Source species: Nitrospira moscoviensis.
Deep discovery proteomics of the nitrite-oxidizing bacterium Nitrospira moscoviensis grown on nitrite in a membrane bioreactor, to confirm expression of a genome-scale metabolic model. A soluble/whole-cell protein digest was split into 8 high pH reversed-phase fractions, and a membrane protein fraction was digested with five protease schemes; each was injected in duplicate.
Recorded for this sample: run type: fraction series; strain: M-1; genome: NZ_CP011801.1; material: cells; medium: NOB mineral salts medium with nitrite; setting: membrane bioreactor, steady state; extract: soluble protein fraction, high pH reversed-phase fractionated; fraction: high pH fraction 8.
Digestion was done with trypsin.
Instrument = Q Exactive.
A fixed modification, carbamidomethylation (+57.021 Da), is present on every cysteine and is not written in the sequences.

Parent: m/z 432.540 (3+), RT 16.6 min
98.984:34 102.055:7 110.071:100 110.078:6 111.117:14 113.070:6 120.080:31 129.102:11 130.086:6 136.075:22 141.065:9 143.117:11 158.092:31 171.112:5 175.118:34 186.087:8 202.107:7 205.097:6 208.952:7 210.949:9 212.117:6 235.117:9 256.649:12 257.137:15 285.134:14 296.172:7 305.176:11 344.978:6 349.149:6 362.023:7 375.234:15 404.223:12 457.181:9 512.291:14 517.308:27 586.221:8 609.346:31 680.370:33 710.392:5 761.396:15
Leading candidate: HFGDETPHTVR
P(correct): 99%
PTMs: none; Chemical formula: C56H82N18O18; Intensity explained: 57%; Cleavages seen: 7 of 10; Taxon: Nitrospira moscoviensis
Annotation:
175.118,y1
375.234,y3
512.291,y4
256.649,y4^2+
609.346,y5
305.176,y5^2+
710.392,y6
285.134,b2
457.181,b4
586.221,b5
158.092,y1-NH3
296.172,y5-H2O^2+
257.137,a2
205.097,internal FG
235.117,internal PH
102.055,Imm-E
110.071,Imm-H
120.080,Imm-F